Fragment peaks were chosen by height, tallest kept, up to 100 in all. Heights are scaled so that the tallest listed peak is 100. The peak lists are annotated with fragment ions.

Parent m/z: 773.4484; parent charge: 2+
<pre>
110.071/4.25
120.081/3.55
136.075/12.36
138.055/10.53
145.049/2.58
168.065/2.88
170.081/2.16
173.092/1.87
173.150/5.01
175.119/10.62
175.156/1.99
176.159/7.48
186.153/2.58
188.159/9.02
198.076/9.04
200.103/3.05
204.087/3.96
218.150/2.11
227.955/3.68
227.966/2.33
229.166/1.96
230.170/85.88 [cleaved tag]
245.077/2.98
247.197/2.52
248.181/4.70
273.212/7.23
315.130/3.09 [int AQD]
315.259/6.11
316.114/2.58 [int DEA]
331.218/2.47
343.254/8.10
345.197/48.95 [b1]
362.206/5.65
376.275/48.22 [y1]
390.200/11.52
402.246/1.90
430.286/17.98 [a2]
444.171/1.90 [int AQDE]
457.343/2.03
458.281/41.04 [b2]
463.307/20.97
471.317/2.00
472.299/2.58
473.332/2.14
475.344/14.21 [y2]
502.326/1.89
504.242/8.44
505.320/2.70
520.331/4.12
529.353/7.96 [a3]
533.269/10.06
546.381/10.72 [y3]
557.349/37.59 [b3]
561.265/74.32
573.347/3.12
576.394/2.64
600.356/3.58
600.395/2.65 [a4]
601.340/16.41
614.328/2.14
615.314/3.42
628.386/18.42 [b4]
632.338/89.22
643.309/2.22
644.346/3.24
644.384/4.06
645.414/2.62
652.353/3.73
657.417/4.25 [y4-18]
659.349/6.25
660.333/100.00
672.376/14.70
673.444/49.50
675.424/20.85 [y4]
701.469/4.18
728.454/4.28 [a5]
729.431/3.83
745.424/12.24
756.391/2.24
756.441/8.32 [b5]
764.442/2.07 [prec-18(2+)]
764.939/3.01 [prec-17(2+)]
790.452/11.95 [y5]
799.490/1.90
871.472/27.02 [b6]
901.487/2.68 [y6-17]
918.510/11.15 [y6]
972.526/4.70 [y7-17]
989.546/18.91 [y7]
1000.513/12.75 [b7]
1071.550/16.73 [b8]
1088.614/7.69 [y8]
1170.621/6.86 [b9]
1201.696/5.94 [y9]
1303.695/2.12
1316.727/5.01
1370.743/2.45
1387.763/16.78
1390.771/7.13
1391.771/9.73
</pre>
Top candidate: (tmt)-DLVAQDEAVK(tmt)
Estimated probability: 99%
PTMs: a TMT 6/10/11-plex tag on the N-terminus and a TMT 6/10/11-plex tag on K10
Chemical formula: C62[13C]8H118N14[15N]2O22
Error: +0.4 ppm
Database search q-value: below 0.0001
Source protein: LD27185p (GstO2, Q7K206)
Protein positions: 228-237
Observed mass: 1544.882 Da

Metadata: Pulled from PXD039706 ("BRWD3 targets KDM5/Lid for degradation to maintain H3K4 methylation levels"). The sample derives from Drosophila melanogaster. Recorded for this sample: material: embryos; time: 18-24 h after egg laying; extract: anti-HA immunoprecipitation; mixed conditions: BRWD3-HA IP and Oregon-R control IP, 3 replicates each. The peptides result from digestion with trypsin. Acquisition details: instrument Orbitrap Fusion, fragmentation HCD.